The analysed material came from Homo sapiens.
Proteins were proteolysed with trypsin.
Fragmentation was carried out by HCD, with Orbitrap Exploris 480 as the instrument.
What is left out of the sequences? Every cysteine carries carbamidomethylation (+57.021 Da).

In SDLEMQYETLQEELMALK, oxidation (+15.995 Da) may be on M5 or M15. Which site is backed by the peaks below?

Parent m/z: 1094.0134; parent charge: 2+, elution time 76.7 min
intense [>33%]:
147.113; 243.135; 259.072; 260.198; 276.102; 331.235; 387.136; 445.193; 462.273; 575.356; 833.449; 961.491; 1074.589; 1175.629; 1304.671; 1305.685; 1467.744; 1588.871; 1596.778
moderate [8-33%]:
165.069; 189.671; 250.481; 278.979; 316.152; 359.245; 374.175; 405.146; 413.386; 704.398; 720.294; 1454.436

The residue carrying it is M5: SDLEM[Oxidation]QYETLQEELMALK. Localization to M5 is in line with y4 at 462.273, y11 at 1304.671 and y12 at 1467.744; localization to M15 is not.

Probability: 0.99
Fragment assignments:
ion	m/z
y1	147.113
internal LE	243.135
y2	260.198
internal M[Oxidation]Q	276.102
b3	316.152
y3	331.235
internal ELM	374.175
internal EM[Oxidation]Q-H2O	387.136
internal EM[Oxidation]Q	405.146
b4	445.193
y4	462.273
y5	575.356
y6	704.398
b6	720.294
y7	833.449
y8	961.491
y9	1074.589
y10	1175.629
y11	1304.671
y11 iso1	1305.685
y12	1467.744